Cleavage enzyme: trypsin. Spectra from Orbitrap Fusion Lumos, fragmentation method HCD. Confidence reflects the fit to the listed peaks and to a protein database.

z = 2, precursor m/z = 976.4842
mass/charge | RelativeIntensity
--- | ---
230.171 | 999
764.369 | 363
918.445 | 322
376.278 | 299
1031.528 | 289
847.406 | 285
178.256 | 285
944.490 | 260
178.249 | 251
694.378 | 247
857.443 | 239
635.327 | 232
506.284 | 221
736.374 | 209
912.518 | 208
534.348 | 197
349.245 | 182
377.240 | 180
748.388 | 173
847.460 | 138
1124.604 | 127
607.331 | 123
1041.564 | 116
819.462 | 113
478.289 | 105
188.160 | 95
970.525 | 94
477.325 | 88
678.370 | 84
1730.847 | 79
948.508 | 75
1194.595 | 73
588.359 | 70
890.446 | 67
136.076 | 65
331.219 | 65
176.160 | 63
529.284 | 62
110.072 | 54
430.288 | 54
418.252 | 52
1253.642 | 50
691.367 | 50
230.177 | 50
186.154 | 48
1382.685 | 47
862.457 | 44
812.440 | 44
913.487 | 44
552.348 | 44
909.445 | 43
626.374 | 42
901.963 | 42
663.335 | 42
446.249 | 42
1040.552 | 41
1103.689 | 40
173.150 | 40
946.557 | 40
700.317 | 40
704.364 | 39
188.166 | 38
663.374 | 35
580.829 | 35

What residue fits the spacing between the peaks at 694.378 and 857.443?
The peaks are 163.065 apart, matching tyrosine (Y) with residue mass 163.063.

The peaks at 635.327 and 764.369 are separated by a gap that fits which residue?
The separation is 129.042, consistent with glutamate (E) at residue mass 129.043.

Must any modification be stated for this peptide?
Yes, this peptide has a TMT 6/10/11-plex tag on the N-terminus, oxidation on M5, carbamidomethylation on C9 and a TMT 6/10/11-plex tag on K12.

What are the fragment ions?
mz,ion
136.076,immonium Y
230.171,intact tag
349.245,a1
376.278,y1
377.240,b1
477.325,y2
478.289,a2
506.284,b2
534.348,y3
607.331,a3
635.327,b3
694.378,y4
736.374,a4
764.369,b4
847.406,b5-CH4SO
857.443,y5
918.445,b6-CH4SO
944.490,p-CH4SO 2+
970.525,y6
1031.528,b7-CH4SO
1041.564,y7
1124.604,y8-CH4SO
1194.595,b8-CH4SO
1253.642,y9-CH4SO
1382.685,y10-CH4SO

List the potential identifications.
* [+229.1629]-FEEEM[+15.9949]ALYC[+57.0215]GTK[+229.1629] [99%]

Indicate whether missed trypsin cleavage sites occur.
Zero missed sites.